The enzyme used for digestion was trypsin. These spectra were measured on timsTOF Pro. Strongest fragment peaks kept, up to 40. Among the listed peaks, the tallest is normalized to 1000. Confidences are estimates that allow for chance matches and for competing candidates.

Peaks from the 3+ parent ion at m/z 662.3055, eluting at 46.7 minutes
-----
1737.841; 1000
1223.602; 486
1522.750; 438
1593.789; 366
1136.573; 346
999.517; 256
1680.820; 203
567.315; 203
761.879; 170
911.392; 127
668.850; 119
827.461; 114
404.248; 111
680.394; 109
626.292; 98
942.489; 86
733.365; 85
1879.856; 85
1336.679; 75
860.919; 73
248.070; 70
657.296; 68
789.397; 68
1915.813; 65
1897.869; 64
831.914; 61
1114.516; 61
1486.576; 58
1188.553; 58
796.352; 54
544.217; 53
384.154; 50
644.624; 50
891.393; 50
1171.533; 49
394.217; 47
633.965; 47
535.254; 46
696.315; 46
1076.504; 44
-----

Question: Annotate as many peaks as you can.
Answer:
248.070 b2
404.248 y4
567.315 y5
668.850 y12++
680.394 y6
733.365 y13++
761.879 y14++
827.461 y7
831.914 y16-H2O++
860.919 y17-NH3++
942.489 y8
999.517 y9
1136.573 y10
1223.602 y11
1336.679 y12
1522.750 y14
1593.789 y15
1680.820 y16
1737.841 y17
1879.856 y18-H2O
1897.869 y18

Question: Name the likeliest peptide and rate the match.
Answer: SC(+57.02)GSAGEISHGDFIYTGVK
Confidence: 99%

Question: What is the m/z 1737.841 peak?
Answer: That's y17 at m/z 1737.841, in other words the last 17 residues (GSAGEISHGDFIYTGVK), charge 1+.